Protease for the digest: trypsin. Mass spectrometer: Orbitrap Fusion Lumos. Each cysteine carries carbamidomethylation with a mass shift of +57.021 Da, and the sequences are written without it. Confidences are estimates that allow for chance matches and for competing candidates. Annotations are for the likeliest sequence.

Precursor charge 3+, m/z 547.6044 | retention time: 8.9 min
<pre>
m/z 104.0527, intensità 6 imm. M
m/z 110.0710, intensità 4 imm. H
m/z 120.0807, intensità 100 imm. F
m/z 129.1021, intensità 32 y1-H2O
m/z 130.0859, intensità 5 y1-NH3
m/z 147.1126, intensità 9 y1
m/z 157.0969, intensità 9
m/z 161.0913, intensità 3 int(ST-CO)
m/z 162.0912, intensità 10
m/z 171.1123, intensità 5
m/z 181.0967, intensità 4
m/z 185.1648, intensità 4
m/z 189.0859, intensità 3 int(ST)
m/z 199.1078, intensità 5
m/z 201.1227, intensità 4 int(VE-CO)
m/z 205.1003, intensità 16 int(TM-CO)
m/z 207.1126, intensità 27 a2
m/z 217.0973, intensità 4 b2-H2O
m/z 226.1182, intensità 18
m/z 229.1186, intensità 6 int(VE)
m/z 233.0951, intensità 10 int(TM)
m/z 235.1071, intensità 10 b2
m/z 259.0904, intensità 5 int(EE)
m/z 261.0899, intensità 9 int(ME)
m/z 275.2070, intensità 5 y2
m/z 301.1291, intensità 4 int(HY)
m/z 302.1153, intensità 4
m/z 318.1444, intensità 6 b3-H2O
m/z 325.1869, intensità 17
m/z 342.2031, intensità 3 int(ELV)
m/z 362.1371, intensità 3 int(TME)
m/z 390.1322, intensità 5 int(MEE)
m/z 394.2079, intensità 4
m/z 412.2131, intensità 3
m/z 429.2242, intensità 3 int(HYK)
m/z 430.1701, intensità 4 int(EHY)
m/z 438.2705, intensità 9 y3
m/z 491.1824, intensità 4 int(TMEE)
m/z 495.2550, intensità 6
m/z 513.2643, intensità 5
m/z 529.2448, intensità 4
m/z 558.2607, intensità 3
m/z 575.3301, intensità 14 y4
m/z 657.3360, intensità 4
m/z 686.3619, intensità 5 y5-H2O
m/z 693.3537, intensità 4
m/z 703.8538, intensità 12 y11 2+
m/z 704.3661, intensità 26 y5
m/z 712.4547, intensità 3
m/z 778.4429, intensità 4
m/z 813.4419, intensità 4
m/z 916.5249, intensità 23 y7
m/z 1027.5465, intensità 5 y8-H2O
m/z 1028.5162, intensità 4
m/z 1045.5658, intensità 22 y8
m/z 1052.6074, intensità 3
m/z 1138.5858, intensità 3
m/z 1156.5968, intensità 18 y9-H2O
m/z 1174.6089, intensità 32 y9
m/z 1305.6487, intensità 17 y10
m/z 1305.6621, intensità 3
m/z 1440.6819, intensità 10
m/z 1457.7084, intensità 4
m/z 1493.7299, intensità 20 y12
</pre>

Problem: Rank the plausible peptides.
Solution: FSTMEELVEHYKK 99%

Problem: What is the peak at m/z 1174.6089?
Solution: That's y9 at m/z 1174.6089, in other words the last 9 residues (EELVEHYKK), charge 1+.

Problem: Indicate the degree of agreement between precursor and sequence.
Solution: The mass error is -0.1 ppm, as the calculated m/z is 547.6045.

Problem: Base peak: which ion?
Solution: At m/z 120.0807 the ion is imm. F, which denotes the immonium ion of phenylalanine.

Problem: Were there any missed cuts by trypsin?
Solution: 1, after K12.